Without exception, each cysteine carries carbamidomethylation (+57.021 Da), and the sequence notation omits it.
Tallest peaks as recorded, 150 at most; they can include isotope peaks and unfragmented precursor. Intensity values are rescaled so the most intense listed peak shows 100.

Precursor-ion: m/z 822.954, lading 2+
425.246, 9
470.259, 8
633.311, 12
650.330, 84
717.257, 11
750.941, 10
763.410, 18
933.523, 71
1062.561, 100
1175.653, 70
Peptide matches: {"GIGELLEGLIPYSQR": "strong, 90%"}
Formula: C74H121N19O23 | Intensity explained: 93% | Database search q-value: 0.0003
Fragment ions:
| m/z | ion |
|---|---|
| 650.33 | y5 |
| 763.41 | y6 |
| 933.52 | y8 |
| 1062.56 | y9 |
| 1175.65 | y10 |
| 470.26 | b5 |
| 633.31 | y5-NH3 |

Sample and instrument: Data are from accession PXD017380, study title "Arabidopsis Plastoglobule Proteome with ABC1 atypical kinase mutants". Species of origin: Arabidopsis thaliana. Recorded for this sample: strain: Col-0; time: 2.5 weeks growth; medium: soil, 16 hour photoperiod. The peptides result from digestion with trypsin. Which instrument? Q Exactive.